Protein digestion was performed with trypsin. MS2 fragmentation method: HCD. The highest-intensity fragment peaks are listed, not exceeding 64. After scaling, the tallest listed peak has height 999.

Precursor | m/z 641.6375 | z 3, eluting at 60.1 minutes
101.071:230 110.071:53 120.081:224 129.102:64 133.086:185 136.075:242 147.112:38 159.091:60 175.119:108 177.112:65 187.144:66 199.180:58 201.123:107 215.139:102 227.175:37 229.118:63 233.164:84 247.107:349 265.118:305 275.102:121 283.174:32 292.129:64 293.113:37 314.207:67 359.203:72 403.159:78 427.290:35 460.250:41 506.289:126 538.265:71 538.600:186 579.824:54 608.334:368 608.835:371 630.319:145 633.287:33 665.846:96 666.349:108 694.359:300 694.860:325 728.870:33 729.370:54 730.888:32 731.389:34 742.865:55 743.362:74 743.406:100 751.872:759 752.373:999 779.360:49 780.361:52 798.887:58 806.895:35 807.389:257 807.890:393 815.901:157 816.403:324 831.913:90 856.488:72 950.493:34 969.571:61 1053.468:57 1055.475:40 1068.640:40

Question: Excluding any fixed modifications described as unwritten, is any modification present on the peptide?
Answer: Yes: deamidation on N4.

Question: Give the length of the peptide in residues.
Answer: 16 residues in total.

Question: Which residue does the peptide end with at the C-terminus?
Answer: R = arginine.

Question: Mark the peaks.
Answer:
y1 +R: 175.119
y8^2: 506.289
y9^2 +F: 579.824
y10^2 +G: 608.334
y11^2 +D: 665.846
y12^2 +G: 694.359
y13^2 +N[+0.9840]: 751.872
y14^2 +Q: 815.901
b2 +EY: 293.113
y13-18^2: 742.865
y13-17^2: 743.362
y14-18^2: 806.895
y14-17^2: 807.389
b2-18: 275.102
b3-18: 403.159
a2: 265.118
int LLS: 314.207
imm(Q): 101.071
imm(F): 120.081
imm(Y): 136.075
y10^2 M+1: 608.835
y11^2 M+1: 666.349
y12^2 M+1: 694.860
y13^2 M+1: 752.373
y14-17^2 M+1: 807.890

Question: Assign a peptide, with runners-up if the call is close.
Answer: EYQN[+0.9840]GDGFGYLLSFRR, confident, 99%

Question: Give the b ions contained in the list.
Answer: b2.